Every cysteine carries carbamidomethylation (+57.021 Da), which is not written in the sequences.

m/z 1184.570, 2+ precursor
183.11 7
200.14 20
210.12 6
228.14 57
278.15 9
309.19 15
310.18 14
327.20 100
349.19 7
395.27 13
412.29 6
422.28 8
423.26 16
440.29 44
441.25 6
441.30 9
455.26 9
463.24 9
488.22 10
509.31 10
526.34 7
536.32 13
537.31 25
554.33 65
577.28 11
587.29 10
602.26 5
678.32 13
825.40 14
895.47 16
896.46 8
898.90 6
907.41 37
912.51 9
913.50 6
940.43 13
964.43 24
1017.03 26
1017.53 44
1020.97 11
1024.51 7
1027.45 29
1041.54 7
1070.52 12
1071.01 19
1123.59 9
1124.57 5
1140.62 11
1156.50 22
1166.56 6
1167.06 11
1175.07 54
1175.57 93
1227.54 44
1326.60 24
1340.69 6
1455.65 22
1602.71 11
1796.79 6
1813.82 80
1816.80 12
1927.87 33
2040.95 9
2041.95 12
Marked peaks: 278.15: y2; 349.19: y3; 463.24: y4; 577.28: y5; 678.32: y6; 825.40: y7; 940.43: y8; 1027.45: y9; 1156.50: y10; 1227.54: y11; 1326.60: y12; 1455.65: y13; 1602.71: y14; 1813.82: y16; 907.41: y16^2; 964.43: y17^2; 2040.95: y18; 1020.97: y18^2; 1070.52: y19^2; 228.14: b2; 327.20: b3; 440.29: b4; 554.33: b5; 912.51: b8; 1041.54: b9; 1140.62: b10; 1340.69: b12; 1796.79: y16-NH3; 898.90: y16-NH3^2; 210.12: b2-H2O; 309.19: b3-H2O; 310.18: b3-NH3; 422.28: b4-H2O; 423.26: b4-NH3; 536.32: b5-H2O; 537.31: b5-NH3; 895.47: b8-NH3; 1024.51: b9-NH3; 1123.59: b10-NH3; 200.14: a2; 412.29: a4; 526.34: a5; 1175.07: prec-H2O^2; 1175.57: prec-NH3^2; 488.22: internal PNFE; 587.29: internal PNFEV; 1071.01: y19^2 isotope; 2041.95: y18 isotope
Best hit: QVVINPNFEVAESDFTNNAMK isolated at M+1
Estimated confidence: 0.90
Monoisotopic mass: 2366.1213 Da
From protein: Lysyl oxidase homolog 3 (LOXL3, P58215)
Measured neutral mass: 2367.125 Da (M+1 peak)

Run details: organism=Homo sapiens. Spectra were acquired by HCD fragmentation.